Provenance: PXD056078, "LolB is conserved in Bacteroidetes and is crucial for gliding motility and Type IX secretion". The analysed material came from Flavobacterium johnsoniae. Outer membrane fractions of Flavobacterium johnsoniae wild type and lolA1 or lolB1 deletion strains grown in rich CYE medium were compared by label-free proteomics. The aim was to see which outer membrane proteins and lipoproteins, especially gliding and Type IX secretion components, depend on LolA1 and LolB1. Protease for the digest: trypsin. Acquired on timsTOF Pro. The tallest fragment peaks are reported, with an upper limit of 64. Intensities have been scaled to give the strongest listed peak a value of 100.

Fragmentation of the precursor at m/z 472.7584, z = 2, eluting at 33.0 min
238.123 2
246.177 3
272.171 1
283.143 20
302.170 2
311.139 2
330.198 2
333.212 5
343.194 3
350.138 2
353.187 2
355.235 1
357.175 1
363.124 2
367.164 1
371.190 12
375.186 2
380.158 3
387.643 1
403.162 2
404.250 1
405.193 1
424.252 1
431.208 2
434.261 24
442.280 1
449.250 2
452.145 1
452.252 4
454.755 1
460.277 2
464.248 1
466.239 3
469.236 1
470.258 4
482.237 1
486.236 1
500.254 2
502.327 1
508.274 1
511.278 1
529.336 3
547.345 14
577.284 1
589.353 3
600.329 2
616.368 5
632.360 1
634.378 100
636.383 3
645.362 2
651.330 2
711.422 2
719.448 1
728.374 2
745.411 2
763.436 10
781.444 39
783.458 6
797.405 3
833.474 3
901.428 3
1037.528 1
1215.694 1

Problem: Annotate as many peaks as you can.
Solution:
333.212: y3 +SVK
434.261: y4 +T
547.345: y5 +L
634.378: y6 +S
781.444: y7 +F
311.139: b2 +YF
529.336: y5-H2O
616.368: y6-H2O
763.436: y7-H2O
380.158: b3-H2O
283.143: a2
464.248: p-NH3^2
302.170: int(SLT)

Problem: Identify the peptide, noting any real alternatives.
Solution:
1) YFSLTSVK [firm]

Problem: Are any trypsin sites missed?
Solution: No missed sites.

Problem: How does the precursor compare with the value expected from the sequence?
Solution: Calculated m/z 472.7580 implies an error of +0.8 ppm.